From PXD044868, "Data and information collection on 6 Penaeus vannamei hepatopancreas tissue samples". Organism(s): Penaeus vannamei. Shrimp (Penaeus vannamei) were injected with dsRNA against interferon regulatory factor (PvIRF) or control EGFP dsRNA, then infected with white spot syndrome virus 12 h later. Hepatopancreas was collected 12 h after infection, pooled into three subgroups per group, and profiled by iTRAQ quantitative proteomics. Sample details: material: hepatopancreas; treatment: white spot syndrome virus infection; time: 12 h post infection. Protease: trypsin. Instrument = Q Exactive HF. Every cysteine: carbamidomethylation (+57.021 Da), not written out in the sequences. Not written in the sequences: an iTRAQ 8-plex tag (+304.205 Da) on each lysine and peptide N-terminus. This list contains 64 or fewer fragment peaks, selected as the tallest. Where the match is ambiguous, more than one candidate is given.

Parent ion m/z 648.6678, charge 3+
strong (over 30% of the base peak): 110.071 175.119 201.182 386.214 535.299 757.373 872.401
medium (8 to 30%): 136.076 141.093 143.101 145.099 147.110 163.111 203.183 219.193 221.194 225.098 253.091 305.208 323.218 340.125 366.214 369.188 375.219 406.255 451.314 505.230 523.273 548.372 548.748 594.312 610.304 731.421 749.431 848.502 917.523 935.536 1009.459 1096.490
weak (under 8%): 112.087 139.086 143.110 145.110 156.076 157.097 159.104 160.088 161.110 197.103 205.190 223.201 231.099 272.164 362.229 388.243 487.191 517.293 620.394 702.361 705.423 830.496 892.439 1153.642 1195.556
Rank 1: TELTVSHDFSHPNR
Conf.: almost certain
Competing matches: none close
Modified residues: only the fixed ones
Theoretical neutral mass: 1942.9804 Da
Precursor error: +0.6 ppm
Intensity explained: 66%
Backbone bonds with an ion: 11 of 13
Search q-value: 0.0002
Neutral mass: 1942.982 Da
Stretches of unproven order: L3-T4, P12-N13
What each peak is: immonium H 110.071; y(3)+ 386.214; y(6)+ 757.373; y(7)+ 872.401; b(2)+ 535.299; y(1)+ 175.119; b(8)++ 594.312; b(4)-H2O+ 731.421; y(5)+ 610.304; b(4)+ 749.431; y(9)+ 1096.490; y(8)+ 1009.459; y(8)++ 505.230; int SH 225.098; b(6)+ 935.536; y(4)+ 523.273; int HD 253.091; b(6)-H2O+ 917.523; b(1)+ 406.255; y(3)-NH3+ 369.188; y(9)++ 548.748; int SHD 340.125; b(5)+ 848.502; int SH-CO 197.103; b(5)-H2O+ 830.496; a(3)+ 620.394; immonium R-NH3 112.087; b(2)-H2O+ 517.293; y(10)+ 1195.556; b(10)-H2O++ 702.361; int SHDF 487.191